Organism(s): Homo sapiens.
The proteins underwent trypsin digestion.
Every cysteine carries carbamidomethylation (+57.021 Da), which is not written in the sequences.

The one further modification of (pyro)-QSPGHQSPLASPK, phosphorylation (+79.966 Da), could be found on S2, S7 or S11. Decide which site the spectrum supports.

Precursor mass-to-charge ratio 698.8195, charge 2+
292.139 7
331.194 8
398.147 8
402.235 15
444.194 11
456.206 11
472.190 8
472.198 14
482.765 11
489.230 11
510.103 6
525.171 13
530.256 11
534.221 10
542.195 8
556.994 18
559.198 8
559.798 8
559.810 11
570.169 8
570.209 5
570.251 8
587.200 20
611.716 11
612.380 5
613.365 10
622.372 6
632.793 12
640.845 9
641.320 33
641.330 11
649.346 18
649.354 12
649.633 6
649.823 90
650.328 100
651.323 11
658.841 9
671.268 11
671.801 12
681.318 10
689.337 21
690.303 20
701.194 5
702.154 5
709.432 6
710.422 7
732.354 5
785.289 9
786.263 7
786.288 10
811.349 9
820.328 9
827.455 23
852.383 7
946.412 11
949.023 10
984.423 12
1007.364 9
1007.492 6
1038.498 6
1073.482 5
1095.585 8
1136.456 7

The site is S2, and the peptide is written (pyro)-QS(ph)PGHQSPLASPK. The assignment to S2 agrees with y9^2+ at 482.765, y11^2+ at 559.798 and y8 at 827.455, while the assignment to S7 does not. S2 fits y4 at 402.235, y9^2+ at 482.765 and y8 at 827.455; the alternative, S11, fails to.

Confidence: firm, 99%
Peak annotations: 650.33 parent-H3PO4^2+ isotope; 649.82 parent-H3PO4^2+; 827.46 y8; 690.30 parent-NH3^2+; 402.24 y4; 482.77 y9^2+; 472.19 b5-H3PO4; 331.19 y3; 559.80 y11^2+; 570.17 b5; 292.14 int PGH; 1136.46 b11-NH3; 612.38 y6